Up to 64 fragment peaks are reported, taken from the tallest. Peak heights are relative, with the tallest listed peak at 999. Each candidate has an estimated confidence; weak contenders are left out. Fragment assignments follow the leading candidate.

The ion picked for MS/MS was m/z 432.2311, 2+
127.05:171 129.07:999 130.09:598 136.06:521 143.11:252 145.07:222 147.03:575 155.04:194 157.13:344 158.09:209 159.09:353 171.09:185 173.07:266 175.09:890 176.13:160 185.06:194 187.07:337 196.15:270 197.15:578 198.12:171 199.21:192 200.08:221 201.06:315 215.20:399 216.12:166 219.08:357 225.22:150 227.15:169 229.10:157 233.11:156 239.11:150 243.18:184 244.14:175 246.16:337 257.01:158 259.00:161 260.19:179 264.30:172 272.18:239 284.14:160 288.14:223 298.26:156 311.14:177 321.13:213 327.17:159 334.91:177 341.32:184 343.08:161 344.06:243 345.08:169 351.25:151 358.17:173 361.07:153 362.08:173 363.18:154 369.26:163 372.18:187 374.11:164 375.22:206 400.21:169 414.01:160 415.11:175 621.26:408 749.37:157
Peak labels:
y1-H2O	129.07
y1	147.03
a2	215.20
y2-NH3	229.10
b2	243.18
y2	246.16
y3-H2O	327.17
a3	344.06
b3	372.18
y5	621.26
Shortlist:
* ELEM[Oxidation]VVK, probability 0.98
Theoretical neutral mass: 862.4470 Da
Cleavages seen: 4 of 6
From protein: Ephexin-1 (Ngef, Q8CHT1)
Protein's organism: Mus musculus

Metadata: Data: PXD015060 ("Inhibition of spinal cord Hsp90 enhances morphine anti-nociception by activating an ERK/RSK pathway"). Sample organism: Mus musculus. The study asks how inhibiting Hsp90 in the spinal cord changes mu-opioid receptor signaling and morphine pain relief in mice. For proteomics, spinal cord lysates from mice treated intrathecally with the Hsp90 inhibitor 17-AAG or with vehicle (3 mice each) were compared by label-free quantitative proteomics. Sample conditions: material: spinal cord lysate; extract: SDS-PAGE gel slice, in-gel trypsin digest. For these measurements the instrument was Orbitrap Fusion Lumos. Fragments were measured at unit resolution, so match them within 0.5 m/z.